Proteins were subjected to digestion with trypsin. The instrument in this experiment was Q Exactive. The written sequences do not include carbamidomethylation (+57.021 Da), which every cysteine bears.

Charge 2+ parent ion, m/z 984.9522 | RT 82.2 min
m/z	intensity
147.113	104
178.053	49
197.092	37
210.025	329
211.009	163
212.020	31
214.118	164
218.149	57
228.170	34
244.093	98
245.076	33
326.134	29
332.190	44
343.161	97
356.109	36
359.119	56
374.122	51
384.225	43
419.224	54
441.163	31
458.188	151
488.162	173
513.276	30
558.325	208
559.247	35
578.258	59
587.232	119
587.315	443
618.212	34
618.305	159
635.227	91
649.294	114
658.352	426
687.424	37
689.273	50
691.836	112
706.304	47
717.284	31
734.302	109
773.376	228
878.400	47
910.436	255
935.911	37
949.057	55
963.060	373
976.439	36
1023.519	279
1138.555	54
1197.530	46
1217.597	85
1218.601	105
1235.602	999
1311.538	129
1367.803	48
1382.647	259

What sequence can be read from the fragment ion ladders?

In neutral form, the 2+ precursor at m/z 984.9522 has a mass of 1967.890 Da.

The y ions, taken from the C-terminus, build up from water plus a proton (19.018):
y1 147.113: +128.095 = K
y2 218.149: +71.036 = A
y3 332.190: +114.041 = N
y4 419.224: +87.034 = S
y6 587.315: +168.091 = a gap consistent with A + P
y7 658.352: +71.037 = A
y8 773.376: +115.024 = D
y9 910.436: +137.060 = H
y10 1023.519: +113.083 = L/I
y11 1138.555: +115.036 = D
y12 1235.602: +97.047 = P
What remains between the final y ion and the whole peptide (MH+)? 733.30 = residues not identified by this step

b series (read from the N-terminus; start 1.007, a proton):
b2 214.118: +213.111 = a gap consistent with G + R, or N + V
b3 343.161: +129.043 = E
b4 458.188: +115.027 = D
b5 587.232: +129.044 = E
b6 734.302: +147.070 = F
b 1311.538: +577.236 = residues not identified by this step

The steps fix <213.111>EDEFPDLHDA<168.091>SNAK, where a mass stands for residues that they leave open. Mass does not tell L from I, so L stands for either.

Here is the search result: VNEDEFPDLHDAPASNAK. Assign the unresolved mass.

VN accounts for the 213.111 gap (calc. 213.111).
PA accounts for the 168.091 gap (calc. 168.090).
Whole peptide: calculated 1967.886 Da, measured 1967.890.

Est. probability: 99%
Peak identities:
ion	m/z
y1	147.113
b2-NH3	197.092
b2	214.118
y2	218.149
NE internal	244.093
ED internal	245.076
b3-NH3	326.134
y3	332.190
b3	343.161
NED internal	359.119
y4	419.224
b4-NH3	441.163
b4	458.188
NEDE internal	488.162
PDLHD internal	578.258
b5	587.232
y6	587.315
y12(2+)	618.305
PDLHDA internal	649.294
y7	658.352
y13(2+)	691.836
a6	706.304
b6	734.302
y8	773.376
y16(2+)	878.400
y9	910.436
precursor-NH3(2+)	976.439
y10	1023.519
y11	1138.555
y12-H2O	1217.597
y12-H2O+i	1218.601
y12	1235.602
b11	1311.538